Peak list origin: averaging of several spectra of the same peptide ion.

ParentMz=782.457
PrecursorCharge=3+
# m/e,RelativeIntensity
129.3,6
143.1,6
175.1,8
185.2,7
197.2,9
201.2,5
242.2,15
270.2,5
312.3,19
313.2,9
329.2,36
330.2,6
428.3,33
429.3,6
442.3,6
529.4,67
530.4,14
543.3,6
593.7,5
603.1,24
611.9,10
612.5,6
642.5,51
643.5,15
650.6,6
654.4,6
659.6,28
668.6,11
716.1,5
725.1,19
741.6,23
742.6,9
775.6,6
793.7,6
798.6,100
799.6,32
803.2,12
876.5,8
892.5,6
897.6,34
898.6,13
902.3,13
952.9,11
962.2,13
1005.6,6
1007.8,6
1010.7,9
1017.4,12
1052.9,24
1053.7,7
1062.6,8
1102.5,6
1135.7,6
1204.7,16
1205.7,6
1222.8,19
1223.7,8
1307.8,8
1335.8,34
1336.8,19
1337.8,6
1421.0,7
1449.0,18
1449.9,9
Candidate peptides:
* AAVAETPRPELSLLVGVLTVPGR: almost certain
Modified residues: none
Formula: C105H181N29O31
Intensity explained: 85%
Order taken from the database: P7-R8, P9-L11, P21-G22
Interpreted peaks: y8 at 798.6, y5 at 529.4, y6 at 642.5, y3 at 329.2, y9 at 897.6, b13 at 1335.8, y4 at 428.3, y8 iso1 at 799.6, b13-H2O^2 at 659.6, b12-H2O^2 at 603.1, y20^2 at 1052.9, y7 at 741.6, y3-NH3 at 312.3, b13 iso1 at 1336.8, b12 at 1222.8, b14^2 at 725.1, b14 at 1449.0, b12-H2O at 1204.7, b3 at 242.2, y6 iso1 at 643.5, y5 iso1 at 530.4, y17^2 at 902.3, y9 iso1 at 898.6, y19^2 at 1017.4, b16^2 at 803.2, y18^2 at 952.9, b13^2 at 668.6, b12^2 at 611.9, b14 iso1 at 1449.9, y10 at 1010.7, y7 iso1 at 742.6, b9-NH3 at 876.5, y1 at 175.1, b12 iso1 at 1223.7, b10-NH3 at 1005.6, y4 iso1 at 429.3, b5 at 442.3, b6 at 543.3, y21^2 at 1102.5, b11 at 1135.7, b2 at 143.1, y15^2 at 775.6, b14-H2O^2 at 716.1

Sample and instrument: Organism of origin: Zea mays. Precursor fragmentation: HCD. Low-resolution MS/MS; allow 0.5 m/z on fragment masses.